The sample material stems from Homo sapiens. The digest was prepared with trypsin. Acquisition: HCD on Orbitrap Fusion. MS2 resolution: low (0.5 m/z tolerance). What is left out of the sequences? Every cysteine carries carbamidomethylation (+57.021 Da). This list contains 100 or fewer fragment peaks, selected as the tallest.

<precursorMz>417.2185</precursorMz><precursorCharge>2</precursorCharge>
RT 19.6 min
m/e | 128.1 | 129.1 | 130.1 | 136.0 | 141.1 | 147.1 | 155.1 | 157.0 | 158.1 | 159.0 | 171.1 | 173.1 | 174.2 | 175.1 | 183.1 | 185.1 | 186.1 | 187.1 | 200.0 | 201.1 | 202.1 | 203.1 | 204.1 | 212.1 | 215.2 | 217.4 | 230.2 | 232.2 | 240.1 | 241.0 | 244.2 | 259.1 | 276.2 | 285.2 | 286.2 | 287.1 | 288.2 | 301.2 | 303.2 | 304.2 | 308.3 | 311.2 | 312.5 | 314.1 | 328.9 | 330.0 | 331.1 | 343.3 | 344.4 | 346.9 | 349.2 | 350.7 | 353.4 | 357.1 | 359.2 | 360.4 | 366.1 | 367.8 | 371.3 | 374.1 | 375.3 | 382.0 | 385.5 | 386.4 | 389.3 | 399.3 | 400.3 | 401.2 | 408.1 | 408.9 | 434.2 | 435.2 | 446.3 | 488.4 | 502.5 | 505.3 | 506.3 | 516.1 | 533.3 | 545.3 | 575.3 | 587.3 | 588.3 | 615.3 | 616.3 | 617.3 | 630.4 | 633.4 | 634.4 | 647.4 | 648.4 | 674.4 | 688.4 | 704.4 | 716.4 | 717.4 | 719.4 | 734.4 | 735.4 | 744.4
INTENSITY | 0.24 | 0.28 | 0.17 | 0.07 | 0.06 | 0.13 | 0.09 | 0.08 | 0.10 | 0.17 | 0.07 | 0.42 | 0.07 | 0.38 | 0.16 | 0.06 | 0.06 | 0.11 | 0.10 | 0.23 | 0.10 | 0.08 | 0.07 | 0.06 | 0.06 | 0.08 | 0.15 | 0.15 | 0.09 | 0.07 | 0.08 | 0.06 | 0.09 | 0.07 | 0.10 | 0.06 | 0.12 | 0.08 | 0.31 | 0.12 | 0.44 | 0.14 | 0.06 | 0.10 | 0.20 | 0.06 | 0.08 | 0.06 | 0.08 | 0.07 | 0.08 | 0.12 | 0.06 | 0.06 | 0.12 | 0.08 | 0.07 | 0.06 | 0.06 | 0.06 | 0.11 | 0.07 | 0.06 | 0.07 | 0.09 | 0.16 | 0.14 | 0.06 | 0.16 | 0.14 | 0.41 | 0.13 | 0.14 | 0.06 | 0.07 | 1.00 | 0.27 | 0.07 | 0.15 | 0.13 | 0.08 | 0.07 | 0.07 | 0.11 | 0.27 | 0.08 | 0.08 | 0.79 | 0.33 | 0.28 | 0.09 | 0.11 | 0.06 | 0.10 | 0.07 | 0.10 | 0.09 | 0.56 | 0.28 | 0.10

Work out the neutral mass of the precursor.
Subtract 1.00728 from the m/z and multiply the result by 2: 832.422 Da.

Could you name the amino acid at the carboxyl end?
Arginine, symbol R.

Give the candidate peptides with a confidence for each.
VTQAMQR 0.99

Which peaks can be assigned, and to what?
158.1,y1-17
173.1,a2
175.1,y1
183.1,b2-18
201.1,b2
285.2,y2-18
286.2,y2-17
301.2,a3
303.2,y2
311.2,b3-18
434.2,y3
435.2,y3 isotope
505.3,y4
506.3,y4 isotope
616.3,y5-17
617.3,y5-17 isotope
633.4,y5
634.4,y5 isotope
716.4,y6-18
717.4,y6-17
734.4,y6
735.4,y6 isotope